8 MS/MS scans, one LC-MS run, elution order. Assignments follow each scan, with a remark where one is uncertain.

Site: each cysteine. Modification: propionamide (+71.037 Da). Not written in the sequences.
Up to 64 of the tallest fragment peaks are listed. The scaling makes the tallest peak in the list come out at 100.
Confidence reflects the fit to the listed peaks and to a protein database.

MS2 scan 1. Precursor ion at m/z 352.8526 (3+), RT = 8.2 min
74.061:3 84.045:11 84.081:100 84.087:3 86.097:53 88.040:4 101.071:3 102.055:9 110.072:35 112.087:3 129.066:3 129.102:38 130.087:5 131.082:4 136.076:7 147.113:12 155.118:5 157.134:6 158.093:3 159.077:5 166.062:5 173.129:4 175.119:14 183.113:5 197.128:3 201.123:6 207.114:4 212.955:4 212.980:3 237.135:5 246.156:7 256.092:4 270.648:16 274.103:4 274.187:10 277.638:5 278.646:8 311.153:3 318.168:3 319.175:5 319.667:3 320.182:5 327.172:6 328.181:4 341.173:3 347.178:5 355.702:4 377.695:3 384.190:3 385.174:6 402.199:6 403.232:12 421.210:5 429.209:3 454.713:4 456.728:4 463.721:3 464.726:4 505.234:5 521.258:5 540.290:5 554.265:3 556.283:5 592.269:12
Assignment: KASDVH(ox)EVR, likely
Fragment matches: y1 175.119 | y2 274.187 | y3 403.232 | y4 556.283 | y4^2 278.646 | y5^2 328.181 | y7^2 429.209 | y8^2 464.726 | b4 402.199 | y1-17 158.093 | y5-18^2 319.175 | y5-17^2 319.667 | b2-17 183.113 | b4-18 384.190 | b4-17 385.174 | parent-17^3 347.178 | internal-ASD-18 256.092 | internal-ASD 274.103 | E-18 immonium 84.045 | K-17 immonium 84.081 | D immonium 88.040 | E immonium 102.055 | H immonium 110.072 | R-17 immonium 112.087

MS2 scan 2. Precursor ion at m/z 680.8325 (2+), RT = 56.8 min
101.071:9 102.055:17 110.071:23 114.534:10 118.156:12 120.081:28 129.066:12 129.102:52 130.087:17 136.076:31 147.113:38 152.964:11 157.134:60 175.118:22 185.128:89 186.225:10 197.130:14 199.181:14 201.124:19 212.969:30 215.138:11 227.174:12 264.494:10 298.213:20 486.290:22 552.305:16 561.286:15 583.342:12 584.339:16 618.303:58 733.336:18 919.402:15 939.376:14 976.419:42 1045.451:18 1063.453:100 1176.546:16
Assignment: ALISGGEN(deam)GPWMK, near certain
Calculated monoisotopic mass: 1359.6493 Da
Fragment matches: y1 147.113 | y4 561.286 | y5 618.303 | y6 733.336 | y8 919.402 | y9 976.419 | y10 1063.453 | y11 1176.546 | b2 185.128 | b3 298.213 | y1-18 129.102 | y1-17 130.087 | y10-18 1045.451 | a2 157.134 | internal-LI-28 199.181 | internal-IS 201.124 | internal-LI 227.174 | E immonium 102.055

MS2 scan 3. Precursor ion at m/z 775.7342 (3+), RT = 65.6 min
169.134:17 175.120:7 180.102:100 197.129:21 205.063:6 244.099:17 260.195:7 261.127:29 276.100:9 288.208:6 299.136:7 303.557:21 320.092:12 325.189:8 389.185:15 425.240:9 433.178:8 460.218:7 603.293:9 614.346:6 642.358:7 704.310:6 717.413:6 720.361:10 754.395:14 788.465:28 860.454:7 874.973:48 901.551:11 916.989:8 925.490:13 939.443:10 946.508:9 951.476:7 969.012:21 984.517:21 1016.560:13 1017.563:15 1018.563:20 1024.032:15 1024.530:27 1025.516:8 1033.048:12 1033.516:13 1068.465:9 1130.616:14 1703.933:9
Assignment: LM(ox)QSTPVIDGHNDLPW(kyn)QLLK, very likely
Calculated monoisotopic mass: 2324.1835 Da
Fragment matches: y2 260.195 | y6 788.465 | y7 901.551 | y8 1016.560 | y9 1130.616 | y12^2 720.361 | y15^2 874.973 | y16^2 925.490 | y17^2 969.012 | y18^2 1033.048 | b2 261.127 | b3 389.185 | b18^2 1033.516 | y16-17^2 916.989 | y18-18^2 1024.032 | y18-17^2 1024.530 | b2-64 197.129 | b3-64 325.189 | b13-17^2 704.310 | internal-M(ox)Q 276.100 | internal-PVID 425.240 | internal-PW(kyn)QLL 642.358 | y8 M+1 1017.563

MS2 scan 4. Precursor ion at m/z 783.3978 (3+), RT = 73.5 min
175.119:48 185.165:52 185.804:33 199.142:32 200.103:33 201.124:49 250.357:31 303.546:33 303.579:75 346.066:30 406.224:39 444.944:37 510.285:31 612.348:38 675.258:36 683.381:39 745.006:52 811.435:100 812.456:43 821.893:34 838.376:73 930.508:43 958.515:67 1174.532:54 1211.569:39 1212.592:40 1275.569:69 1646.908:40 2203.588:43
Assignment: GRGELVAQFLTSDM(ox)DSLSYLK isolated at M+2, very likely
Calculated monoisotopic mass: 2345.1573 Da
Fragment matches: y4 510.285 | y10 1174.532 | y11 1275.569 | b6 612.348 | b7 683.381 | b8 811.435 | b8^2 406.224 | b9 958.515 | y11-64 1211.569 | a9 930.508

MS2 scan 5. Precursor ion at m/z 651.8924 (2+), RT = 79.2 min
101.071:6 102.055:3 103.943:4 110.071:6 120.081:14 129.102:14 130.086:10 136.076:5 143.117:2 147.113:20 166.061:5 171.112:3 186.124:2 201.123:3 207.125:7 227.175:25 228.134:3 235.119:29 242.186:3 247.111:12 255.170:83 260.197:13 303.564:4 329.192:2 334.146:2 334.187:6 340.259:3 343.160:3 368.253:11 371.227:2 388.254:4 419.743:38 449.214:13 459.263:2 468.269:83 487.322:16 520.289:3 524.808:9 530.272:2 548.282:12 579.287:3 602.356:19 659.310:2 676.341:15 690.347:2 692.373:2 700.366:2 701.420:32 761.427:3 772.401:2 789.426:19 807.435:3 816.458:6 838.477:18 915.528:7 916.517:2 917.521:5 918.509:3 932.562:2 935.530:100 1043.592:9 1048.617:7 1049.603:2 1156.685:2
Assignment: (fo)-LILPHVDVQLK, very likely
Calculated monoisotopic mass: 1301.7707 Da
Fragment matches: y1 147.113 | y2 260.197 | y3 388.254 | y4 487.322 | y6 701.420 | y7 838.477 | y7^2 419.743 | y8 935.530 | y8^2 468.269 | y9 1048.617 | y9^2 524.808 | b2 255.170 | b3 368.253 | b7 816.458 | b8 915.528 | b9 1043.592 | b10 1156.685 | y1-18 129.102 | y1-17 130.086 | y2-18 242.186 | y3-17 371.227 | y8-18 917.521 | y8-17 918.509 | y8-18^2 459.263 | a2 227.175 | a3 340.259 | internal-PH-28 207.125 | internal-VQ 228.134 | internal-PH 235.119 | internal-PHV 334.187 | internal-DVQ 343.160 | internal-PHVD 449.214 | internal-PHVDV 548.282 | internal-PHVDVQ 676.341 | Q immonium 101.071 | H immonium 110.071

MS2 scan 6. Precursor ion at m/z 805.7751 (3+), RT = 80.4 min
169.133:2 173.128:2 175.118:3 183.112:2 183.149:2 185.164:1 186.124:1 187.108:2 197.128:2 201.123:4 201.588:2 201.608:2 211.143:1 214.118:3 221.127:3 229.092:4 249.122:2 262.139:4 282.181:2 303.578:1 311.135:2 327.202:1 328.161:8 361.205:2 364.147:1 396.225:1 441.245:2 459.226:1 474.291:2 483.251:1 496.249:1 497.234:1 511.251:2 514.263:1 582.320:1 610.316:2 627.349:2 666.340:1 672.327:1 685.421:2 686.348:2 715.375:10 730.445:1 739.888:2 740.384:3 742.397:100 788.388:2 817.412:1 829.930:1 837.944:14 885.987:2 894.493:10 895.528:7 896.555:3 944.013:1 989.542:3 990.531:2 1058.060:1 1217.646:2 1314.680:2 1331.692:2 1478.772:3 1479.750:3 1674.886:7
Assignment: ISVNNVLPVFDNLMQQKLVDK isolated at M+1, near certain
Calculated monoisotopic mass: 2413.3039 Da
Fragment matches: y2 262.139 | y3 361.205 | y4 474.291 | y6 730.445 | y8 989.542 | y11 1331.692 | y11^2 666.340 | y12 1478.772 | y12^2 739.888 | y14 1674.886 | y14^2 837.944 | y15^2 894.493 | y16^2 944.013 | y18^2 1058.060 | b2 201.123 | b6 627.349 | y11-17 1314.680 | y15-17^2 885.987 | b2-18 183.112 | b3-18 282.181 | b4-18 396.225 | b5-17 511.251 | b6-17 610.316 | a2 173.128 | internal-NVL 327.202 | internal-VNN 328.161 | internal-NNVL 441.245 | internal-PVFD 459.226 | internal-PVFDNL 686.348 | y12^2 M+1 740.384

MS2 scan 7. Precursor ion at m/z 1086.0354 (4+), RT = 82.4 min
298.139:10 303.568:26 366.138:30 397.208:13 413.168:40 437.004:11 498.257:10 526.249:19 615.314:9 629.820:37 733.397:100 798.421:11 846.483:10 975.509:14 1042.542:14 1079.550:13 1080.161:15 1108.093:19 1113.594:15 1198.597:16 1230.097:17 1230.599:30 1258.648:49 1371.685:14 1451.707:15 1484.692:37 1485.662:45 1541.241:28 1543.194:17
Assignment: DVTVQELQDAYHAVVLSYGAEDHQALDIPGEELPGVFSAR isolated at M+2, toss-up
Fragment matches: y7 733.397 | y8 846.483 | y9 975.509 | y12 1258.648 | y12^2 629.820 | b27^2 1484.692 | b28^2 1541.241 | b3-18 298.139 | b4-18 397.208 | b5-17 526.249 | internal-PGEE 413.168

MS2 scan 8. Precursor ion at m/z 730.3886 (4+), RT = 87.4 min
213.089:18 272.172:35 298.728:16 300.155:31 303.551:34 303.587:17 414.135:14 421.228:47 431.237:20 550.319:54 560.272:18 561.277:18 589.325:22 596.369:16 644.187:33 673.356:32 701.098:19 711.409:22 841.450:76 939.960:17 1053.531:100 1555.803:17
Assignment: DALVAQLLAVLSNDEAQLPDPAIEAQGR isolated at M+1, very likely
Calculated monoisotopic mass: 2916.5193 Da
Fragment matches: y4 431.237 | y5 560.272 | y6 673.356 | y8 841.450 | y8^2 421.228 | y10 1053.531 | b3 300.155 | b7 711.409 | internal-PD 213.089 | y5 M+1 561.277

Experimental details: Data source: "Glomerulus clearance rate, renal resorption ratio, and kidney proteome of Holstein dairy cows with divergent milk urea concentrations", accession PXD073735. Biological source: Bos taurus. Sample details: strain: German Holstein; material: kidney cortex and medulla; medium: total mixed ration, 15% crude protein. The protease here was trypsin. Data acquired on Q Exactive HF.